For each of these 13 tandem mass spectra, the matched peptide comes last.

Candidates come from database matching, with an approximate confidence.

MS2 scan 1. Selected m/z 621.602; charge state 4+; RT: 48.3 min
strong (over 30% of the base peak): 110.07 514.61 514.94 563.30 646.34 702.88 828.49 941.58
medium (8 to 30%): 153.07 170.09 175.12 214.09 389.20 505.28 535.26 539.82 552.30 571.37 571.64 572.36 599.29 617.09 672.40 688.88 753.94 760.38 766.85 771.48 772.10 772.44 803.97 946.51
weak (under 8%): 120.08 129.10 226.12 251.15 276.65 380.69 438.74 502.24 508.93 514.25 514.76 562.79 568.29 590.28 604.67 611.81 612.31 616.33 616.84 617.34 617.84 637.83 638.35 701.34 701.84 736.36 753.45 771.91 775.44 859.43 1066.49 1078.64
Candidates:
- (ac)-QRPEPQVTGTVGLHLGVTPSVIR (prob. 90%)
PTMs: acetylation on the N-terminus
Matched intensity: 51%
Bonds covered: 9 of 22
Order not fixed by the main ion series: Q1-V7, G9-L13, P19-I22
Ion assignments: immonium H (110.07), y1 (175.12), internal-PQ (226.12), internal-LH (251.15), b6-H2O^2 (380.69), b14^3 (514.94), b4-H2O (535.26), y10^2 (539.82), y5 (571.37), b16^3 (571.64), b17^3 (604.67), parent-H2O^4 (617.09), parent-NH3^4 (617.34), b12-H2O^2 (637.83), b18^3 (638.35), y6 (672.40), y15^2 (753.45), b6-H2O (760.38), y7 (771.48), b14^2 (771.91), y16^2 (803.97), y8 (828.49), b7-H2O (859.43), y9 (941.58), y10 (1078.64)

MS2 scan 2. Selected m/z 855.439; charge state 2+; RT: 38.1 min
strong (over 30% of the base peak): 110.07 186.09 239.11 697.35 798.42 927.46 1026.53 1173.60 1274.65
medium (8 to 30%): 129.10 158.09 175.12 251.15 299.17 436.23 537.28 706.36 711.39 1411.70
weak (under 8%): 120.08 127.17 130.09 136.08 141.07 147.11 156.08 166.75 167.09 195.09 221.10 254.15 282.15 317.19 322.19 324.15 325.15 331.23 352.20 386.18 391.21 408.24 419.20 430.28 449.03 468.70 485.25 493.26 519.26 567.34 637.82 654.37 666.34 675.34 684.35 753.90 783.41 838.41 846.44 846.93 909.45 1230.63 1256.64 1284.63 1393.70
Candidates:
- NAIHTFVQ(deam)SGSHLAAR (prob. 99%)
PTMs: deamidation on Q8
Matched intensity: 89%
Bonds covered: 13 of 15
Order not fixed by the main ion series: N1-A2
Ion assignments: immonium H (110.07), immonium F (120.08), a2 (158.09), y1 (175.12), b2 (186.09), internal-HT-H2O (221.10), internal-HT (239.11), internal-IH (251.15), b3-NH3 (282.15), b3 (299.17), y3 (317.19), internal-AIH (322.19), internal-IHT (352.20), internal-HTF (386.18), a4 (408.24), b4-NH3 (419.20), y4 (430.28), b4 (436.23), internal-HTFV (485.25), b5-H2O (519.26), b5 (537.28), y5 (567.34), y12^2 (637.82), y6 (654.37), b6-H2O (666.34), b6 (684.35), b13^2 (697.35), y13^2 (706.36), y7 (711.39), y14-H2O^2 (753.90), b7 (783.41), y8 (798.42), parent-H2O^2 (846.44), parent-NH3^2 (846.93), y9-H2O (909.45), y9 (927.46), y10 (1026.53), y11 (1173.60), y12-H2O (1256.64), y12 (1274.65), b13 (1393.70), y13 (1411.70)

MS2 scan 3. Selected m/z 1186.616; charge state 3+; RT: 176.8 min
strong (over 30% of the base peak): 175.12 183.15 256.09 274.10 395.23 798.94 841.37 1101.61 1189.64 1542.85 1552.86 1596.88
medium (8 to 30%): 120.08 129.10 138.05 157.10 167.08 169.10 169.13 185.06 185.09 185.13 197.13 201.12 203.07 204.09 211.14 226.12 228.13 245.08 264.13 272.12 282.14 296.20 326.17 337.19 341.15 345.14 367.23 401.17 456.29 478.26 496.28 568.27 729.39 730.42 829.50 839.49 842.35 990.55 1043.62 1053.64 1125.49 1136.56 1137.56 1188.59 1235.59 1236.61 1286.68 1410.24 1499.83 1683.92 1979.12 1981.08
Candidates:
- DSAAPSPIPGADNLSADPVVSPPTSIPFKSGEPALR (prob. 90%)
PTMs: none
Matched intensity: 43%
Bonds covered: 11 of 35
Order not fixed by the main ion series: D1-S2, P5-I8, P9-V20, P23-I26, P27-K29, S30-E32, P33-L35
Ion assignments: immonium F (120.08), y1 (175.12), b2-H2O (185.06), b2 (203.07), internal-PGA (226.12), b3-H2O (256.09), internal-PSP-H2O (264.13), b3 (274.10), internal-PSP (282.14), internal-PVV (296.20), internal-PGAD (341.15), b4 (345.14), internal-PSPI (395.23), y4 (456.29), internal-PPTSI (496.28), internal-PGADNL (568.27), y7 (729.39), y15^2 (798.94), y10 (1101.61), y28^2 (1410.24), y14 (1499.83), y15 (1596.88), y16 (1683.92)

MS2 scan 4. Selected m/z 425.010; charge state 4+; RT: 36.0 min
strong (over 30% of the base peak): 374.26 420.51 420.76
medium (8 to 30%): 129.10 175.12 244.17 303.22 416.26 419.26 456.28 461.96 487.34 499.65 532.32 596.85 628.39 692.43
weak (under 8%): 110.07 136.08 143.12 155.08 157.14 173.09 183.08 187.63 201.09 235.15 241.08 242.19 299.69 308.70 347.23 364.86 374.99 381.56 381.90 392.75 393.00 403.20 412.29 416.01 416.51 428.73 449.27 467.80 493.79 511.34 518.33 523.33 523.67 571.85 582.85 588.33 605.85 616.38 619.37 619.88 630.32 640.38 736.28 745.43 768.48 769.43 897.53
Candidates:
- EALKLRIQEEIAKR (prob. 99%)
PTMs: none
Matched intensity: 79%
Bonds covered: 12 of 13
Order not fixed by the main ion series: I7-Q8
Ion assignments: a2 (173.09), y1 (175.12), b2-H2O (183.08), y3^2 (187.63), b2 (201.09), internal-LK (242.19), y4^2 (244.17), y5-H2O^2 (299.69), y2 (303.22), y5^2 (308.70), b6-H2O^2 (347.23), y3 (374.26), y12^4 (374.99), y9^3 (381.56), y9^3 isotope (381.90), y13^4 (392.75), y13^4 isotope (393.00), y10^3 (419.26), parent-H2O^4 (420.51), parent-NH3^4 (420.76), y7-NH3^2 (428.73), y11^3 (461.96), b8-H2O^2 (467.80), y4 (487.34), y8^2 (493.79), y12^3 (499.65), internal-LRIQ (511.34), y13^3 (523.33), b9-H2O^2 (532.32), y9^2 (571.85), b10-H2O^2 (596.85), b10^2 (605.85), y5 (616.38), y10^2 (628.39), y11^2 (692.43), y6 (745.43)

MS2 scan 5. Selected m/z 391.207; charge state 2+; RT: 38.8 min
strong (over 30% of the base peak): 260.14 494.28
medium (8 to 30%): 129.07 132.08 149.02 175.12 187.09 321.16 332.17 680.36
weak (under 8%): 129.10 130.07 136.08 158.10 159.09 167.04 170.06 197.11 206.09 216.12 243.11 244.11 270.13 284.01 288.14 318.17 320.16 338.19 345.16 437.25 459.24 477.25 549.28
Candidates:
- TWGVYR (prob. 99%)
PTMs: none
Matched intensity: 68%
Bonds covered: 5 of 5
Order not fixed by the main ion series: none
Ion assignments: immonium Y (136.08), y1-NH3 (158.10), immonium W (159.09), y1 (175.12), internal-WG-CO (216.12), internal-WG (244.11), a2 (260.14), b2-H2O (270.13), b2 (288.14), internal-GVY (320.16), y2-NH3 (321.16), y5-NH3^2 (332.17), y2 (338.19), b3 (345.16), y3 (437.25), y4-NH3 (477.25), y4 (494.28), y5 (680.36)

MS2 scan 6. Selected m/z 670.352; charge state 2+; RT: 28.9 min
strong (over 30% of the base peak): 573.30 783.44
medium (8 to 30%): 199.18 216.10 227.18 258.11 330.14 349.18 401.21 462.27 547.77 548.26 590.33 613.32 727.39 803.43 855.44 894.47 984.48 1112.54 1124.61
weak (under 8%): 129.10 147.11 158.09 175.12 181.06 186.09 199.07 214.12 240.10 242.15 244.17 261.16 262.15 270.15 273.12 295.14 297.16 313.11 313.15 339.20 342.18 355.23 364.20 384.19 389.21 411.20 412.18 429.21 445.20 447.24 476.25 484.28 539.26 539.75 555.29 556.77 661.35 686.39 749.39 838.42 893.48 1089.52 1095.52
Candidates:
- LLQEQHQLSSR picked at isotope +1 (prob. 90%)
PTMs: none
Matched intensity: 60%
Bonds covered: 10 of 10
Order not fixed by the main ion series: none
Ion assignments: y1-NH3 (158.09), y1 (175.12), a2 (199.18), b2 (227.18), internal-QE-H2O (240.10), internal-LQ (242.15), internal-QE (258.11), y2 (262.15), y3 (349.18), b3 (355.23), y6^2 (364.20), y4 (462.27), b4 (484.28), y9-H2O^2 (547.77), y9-NH3^2 (548.26), y9^2 (556.77), y5-NH3 (573.30), y5 (590.33), y10^2 (613.32), parent-NH3^2 (661.35), y6 (727.39), b6 (749.39), y7-NH3 (838.42), y7 (855.44), y8 (984.48), y9-NH3 (1095.52), y9 (1112.54)
Another precursor seems to contribute: SQGGVQPIPSQGGK (2+, m/z 670.35): y1 (147.11), b2 (216.10), y3 (261.16), b3 (273.12), b4 (330.14), y4 (389.21), b5 (429.21), y5 (476.25), y7 (686.39), y8 (783.44), y12 (1124.61)

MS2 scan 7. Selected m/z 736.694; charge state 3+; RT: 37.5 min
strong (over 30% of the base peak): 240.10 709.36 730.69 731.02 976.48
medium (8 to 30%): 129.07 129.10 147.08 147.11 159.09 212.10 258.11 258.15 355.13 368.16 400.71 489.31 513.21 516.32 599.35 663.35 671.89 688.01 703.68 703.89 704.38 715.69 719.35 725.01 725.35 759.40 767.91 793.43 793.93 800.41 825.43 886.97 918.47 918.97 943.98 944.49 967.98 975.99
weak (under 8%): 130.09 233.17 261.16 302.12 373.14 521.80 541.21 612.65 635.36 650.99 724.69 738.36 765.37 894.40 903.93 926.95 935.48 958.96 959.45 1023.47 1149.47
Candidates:
- EQDWDQHLDKLHM(ox)LQQK (prob. 99%)
PTMs: oxidation on M13
Matched intensity: 63%
Bonds covered: 10 of 16
Order not fixed by the main ion series: E1-Q2, L8-L11, L14-Q16
Ion assignments: y1-H2O (129.10), y1-NH3 (130.09), y1 (147.11), immonium W (159.09), b2-H2O (240.10), b2 (258.11), y2-NH3 (258.15), internal-DW (302.12), b3-H2O (355.13), b3 (373.14), y6^2 (400.71), y4 (516.32), b4-H2O (541.21), y5-CH4SO (599.35), y14^3 (612.65), y10^2 (635.36), y15^3 (650.99), y5 (663.35), y11-CH4SO^2 (671.89), y11^2 (703.89), y11^2 isotope (704.38), parent-H2O^3 (730.69), parent-NH3^3 (731.02), y12-NH3^2 (759.40), y12^2 (767.91), y13-CH4SO^2 (793.43), y13-CH4SO^2 isotope (793.93), y6 (800.41), y13^2 (825.43), y14^2 (918.47), y14^2 isotope (918.97), y15^2 (975.99), y15^2 isotope (976.48), b9-H2O (1149.47)

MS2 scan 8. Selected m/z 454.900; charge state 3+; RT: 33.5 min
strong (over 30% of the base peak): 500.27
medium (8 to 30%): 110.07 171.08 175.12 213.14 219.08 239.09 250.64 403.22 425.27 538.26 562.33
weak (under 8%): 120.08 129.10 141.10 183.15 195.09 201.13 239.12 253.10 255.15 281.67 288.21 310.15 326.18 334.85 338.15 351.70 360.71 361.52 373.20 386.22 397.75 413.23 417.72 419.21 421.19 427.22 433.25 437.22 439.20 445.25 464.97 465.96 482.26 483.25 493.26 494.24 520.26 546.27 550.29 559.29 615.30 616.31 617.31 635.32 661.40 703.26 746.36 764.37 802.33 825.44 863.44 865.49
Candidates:
- (ac)-VSAHTPLDPPMR (prob. 99%)
PTMs: acetylation on the N-terminus
Matched intensity: 53%
Bonds covered: 7 of 11
Order not fixed by the main ion series: V1-H4, P10-M11
Ion assignments: immonium H (110.07), y1 (175.12), a2 (201.13), internal-HT (239.12), y4^2 (250.64), internal-AHT (310.15), internal-PLD (326.18), y3 (403.22), y7^2 (413.23), b4-H2O (419.21), internal-TPLD (427.22), b4 (437.22), y4-H2O (482.26), y4-NH3 (483.25), y4 (500.27), b5-H2O (520.26), b5 (538.26), y5 (615.30), b6-H2O (617.31), b6 (635.32), y7 (825.44), b8 (863.44)

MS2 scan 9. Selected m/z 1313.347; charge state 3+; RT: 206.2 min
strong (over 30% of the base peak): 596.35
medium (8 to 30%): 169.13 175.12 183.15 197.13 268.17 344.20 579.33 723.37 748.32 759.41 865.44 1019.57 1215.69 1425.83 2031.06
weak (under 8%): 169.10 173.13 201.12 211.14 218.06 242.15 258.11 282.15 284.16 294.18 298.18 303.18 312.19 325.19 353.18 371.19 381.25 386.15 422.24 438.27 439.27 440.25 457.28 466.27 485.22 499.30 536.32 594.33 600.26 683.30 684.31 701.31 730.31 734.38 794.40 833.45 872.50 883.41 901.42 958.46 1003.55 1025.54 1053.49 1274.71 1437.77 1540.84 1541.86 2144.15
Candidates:
- TVPVSSNDTPPSALQEAAPLTSSM(ox)DPLPVFLYPPVQR (prob. 90%)
PTMs: oxidation on M24
Matched intensity: 71%
Bonds covered: 12 of 36
Order not fixed by the main ion series: T1-V2, V4-T9, P10-D25, P26-L27, P28-V29, P34-V35
Ion assignments: internal-AP (169.10), internal-VP-CO (169.13), a2 (173.13), y1 (175.12), internal-PL-CO (183.15), internal-VP (197.13), b2 (201.12), internal-PL (211.14), internal-LQ (242.15), internal-QE (258.11), internal-PPS (282.15), internal-PVS (284.16), internal-PPV (294.18), b3 (298.18), y2 (303.18), internal-PLT (312.19), internal-PVQ (325.19), internal-PVF (344.20), internal-PPSA (353.18), internal-LQE (371.19), internal-PPVQ (422.24), internal-LPVF (457.28), b5-H2O (466.27), y4 (499.30), y5-NH3 (579.33), internal-PPSALQ (594.33), y5 (596.35), internal-PVSSND (600.26), y6 (759.41), y7 (872.50), b9-H2O (883.41), b9 (901.42), y8 (1019.57), y10 (1215.69), y12 (1425.83)

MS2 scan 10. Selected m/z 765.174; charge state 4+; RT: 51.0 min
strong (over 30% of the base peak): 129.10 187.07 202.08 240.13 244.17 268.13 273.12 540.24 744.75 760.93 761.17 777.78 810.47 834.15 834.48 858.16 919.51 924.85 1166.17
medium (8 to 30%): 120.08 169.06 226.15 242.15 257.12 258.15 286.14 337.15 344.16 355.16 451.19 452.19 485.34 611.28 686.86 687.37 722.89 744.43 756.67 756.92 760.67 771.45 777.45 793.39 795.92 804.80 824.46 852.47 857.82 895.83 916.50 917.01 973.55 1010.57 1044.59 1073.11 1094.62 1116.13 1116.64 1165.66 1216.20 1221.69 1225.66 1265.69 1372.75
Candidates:
- EGVSNAAVVSAKLKLFAFGGTSVSHDKLPK (prob. 99%)
PTMs: none
Matched intensity: 81%
Bonds covered: 17 of 29
Order not fixed by the main ion series: E1-G2, S10-L13, F16-A17, G19-T21, S22-V23, S24-D26, K27-L28, P29-K30
Ion assignments: immonium F (120.08), y1-H2O (129.10), b2-H2O (169.06), b2 (187.07), internal-SN (202.08), y2-H2O (226.15), internal-AAV (242.15), y2 (244.17), internal-NAA (257.12), a3 (258.15), b3-H2O (268.13), internal-SNA (273.12), b3 (286.14), internal-SNAA (344.16), b4-H2O (355.16), y4 (485.34), b6-H2O (540.24), b7-H2O (611.28), y13^2 (686.86), y13^2 isotope (687.37), y21^3 (744.43), y21^3 isotope (744.75), parent-H2O^4 (760.67), parent-NH3^4 (760.93), parent-NH3^4 isotope (761.17), y22^3 (777.45), y22^3 isotope (777.78), y15^2 (795.92), y23^3 (810.47), y7 (824.46), y24^3 (834.15), b17-H2O^2 (834.48), y16^2 (852.47), y25^3 (857.82), y25^3 isotope (858.16), y26^3 (895.83), y17^2 (916.50), b18^2 (917.01), y27^3 (924.85), y9 (1010.57), y21^2 (1116.13), y21^2 isotope (1116.64), y22^2 (1165.66), y22^2 isotope (1166.17), y12 (1225.66)

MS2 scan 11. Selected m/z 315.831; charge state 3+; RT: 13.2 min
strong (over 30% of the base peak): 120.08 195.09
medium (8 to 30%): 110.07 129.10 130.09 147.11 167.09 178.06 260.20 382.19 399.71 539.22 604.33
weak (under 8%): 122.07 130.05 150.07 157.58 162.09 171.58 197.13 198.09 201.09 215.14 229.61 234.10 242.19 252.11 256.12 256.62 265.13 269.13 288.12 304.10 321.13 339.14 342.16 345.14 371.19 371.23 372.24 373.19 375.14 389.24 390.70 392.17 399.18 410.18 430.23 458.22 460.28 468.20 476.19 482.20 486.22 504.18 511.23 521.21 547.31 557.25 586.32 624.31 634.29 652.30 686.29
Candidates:
- FGHGSAELK (prob. 99%)
PTMs: none
Matched intensity: 73%
Bonds covered: 8 of 8
Order not fixed by the main ion series: none
Ion assignments: immonium H (110.07), immonium F (120.08), y1-H2O (129.10), y1-NH3 (130.09), y1 (147.11), internal-GH-CO (167.09), b3^2 (171.58), internal-GH (195.09), internal-AE (201.09), y2-H2O (242.19), internal-GHG (252.11), y2 (260.20), internal-SAE (288.12), internal-GHGS (339.14), b3 (342.16), internal-GSAE (345.14), y7^2 (371.19), y3-H2O (371.23), y3 (389.24), y8-H2O^2 (390.70), b4 (399.18), y8^2 (399.71), y4 (460.28), b5-H2O (468.20), y5 (547.31), b6 (557.25), y6-H2O (586.32), y6 (604.33), b7 (686.29)

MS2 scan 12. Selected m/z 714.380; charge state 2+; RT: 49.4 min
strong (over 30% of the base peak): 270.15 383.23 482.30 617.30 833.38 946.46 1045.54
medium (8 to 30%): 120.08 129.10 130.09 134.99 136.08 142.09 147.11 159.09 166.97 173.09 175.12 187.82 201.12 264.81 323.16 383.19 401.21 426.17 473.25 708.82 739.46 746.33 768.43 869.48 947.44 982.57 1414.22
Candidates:
- (ac)-VQIVLSEGSGPSGR (prob. 99%)
PTMs: acetylation on the N-terminus
Matched intensity: 62%
Bonds covered: 9 of 13
Order not fixed by the main ion series: G8-S9, G10-G13
Ion assignments: b1 (142.09), y1 (175.12), internal-LS (201.12), b2 (270.15), b3 (383.23), y5 (473.25), b4 (482.30), y7 (617.30), y8 (746.33), y9 (833.38), y10 (946.46), y11 (1045.54)

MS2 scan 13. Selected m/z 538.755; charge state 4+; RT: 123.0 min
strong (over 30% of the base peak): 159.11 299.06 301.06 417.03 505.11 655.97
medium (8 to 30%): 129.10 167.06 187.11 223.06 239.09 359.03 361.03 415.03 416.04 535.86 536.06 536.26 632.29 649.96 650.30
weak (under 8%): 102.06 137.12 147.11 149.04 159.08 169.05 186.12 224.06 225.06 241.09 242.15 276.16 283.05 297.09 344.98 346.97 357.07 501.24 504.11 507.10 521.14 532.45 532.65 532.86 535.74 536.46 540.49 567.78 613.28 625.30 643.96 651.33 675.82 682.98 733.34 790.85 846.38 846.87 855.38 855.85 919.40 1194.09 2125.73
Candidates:
- SVAGKEDN(deam)TDTDQEKKEEK (prob. 99%)
PTMs: deamidation on N8
Matched intensity: 28%
Bonds covered: 11 of 18
Order not fixed by the main ion series: S1-V2, T11-E17
Ion assignments: immonium E (102.06), y1-H2O (129.10), y1 (147.11), a2 (159.11), b2 (187.11), y2 (276.16), y9^2 (567.78), y15^3 (613.28), y10^2 (625.30), y16^3 (632.29), y17^3 (655.97), y11^2 (675.82), y12^2 (733.34), y13^2 (790.85), y14-H2O^2 (846.38), y14-NH3^2 (846.87), y14^2 (855.38)

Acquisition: The specimen is from Homo sapiens. The digesting enzyme was trypsin. Fragment ions were generated by HCD.